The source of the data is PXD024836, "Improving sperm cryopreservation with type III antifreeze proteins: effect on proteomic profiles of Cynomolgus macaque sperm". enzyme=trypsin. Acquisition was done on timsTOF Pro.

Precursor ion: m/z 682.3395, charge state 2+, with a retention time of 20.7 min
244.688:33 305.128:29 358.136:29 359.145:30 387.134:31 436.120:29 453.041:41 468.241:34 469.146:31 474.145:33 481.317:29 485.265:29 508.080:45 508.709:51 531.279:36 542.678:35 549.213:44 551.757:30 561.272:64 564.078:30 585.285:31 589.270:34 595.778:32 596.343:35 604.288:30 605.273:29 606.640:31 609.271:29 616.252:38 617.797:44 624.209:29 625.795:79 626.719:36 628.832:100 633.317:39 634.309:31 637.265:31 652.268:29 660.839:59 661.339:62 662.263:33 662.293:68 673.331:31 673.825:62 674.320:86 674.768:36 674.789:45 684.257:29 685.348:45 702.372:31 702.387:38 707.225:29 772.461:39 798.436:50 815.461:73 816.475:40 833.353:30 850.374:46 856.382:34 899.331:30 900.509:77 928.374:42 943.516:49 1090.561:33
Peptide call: LC[Carbamidomethyl]M[Oxidation]QIK[Carbamyl]NLER (90%)
Molecular formula: C55H98N18O18S2
Monoisotopic mass: 1362.6748 Da
Error: -7.6 ppm
Explained intensity: 23%
Bond coverage: 6 of 9
Order not fixed by the main ion series: N7-R10
Interpreted peaks: 531.279: y4, 549.213: b4, 625.795: y9++, 662.293: b5, 673.331: prec-H2O++, 673.825: prec-NH3++, 685.348: y5-NH3, 702.387: y5, 798.436: y6-NH3, 815.461: y6, 943.516: y7, 1090.561: y8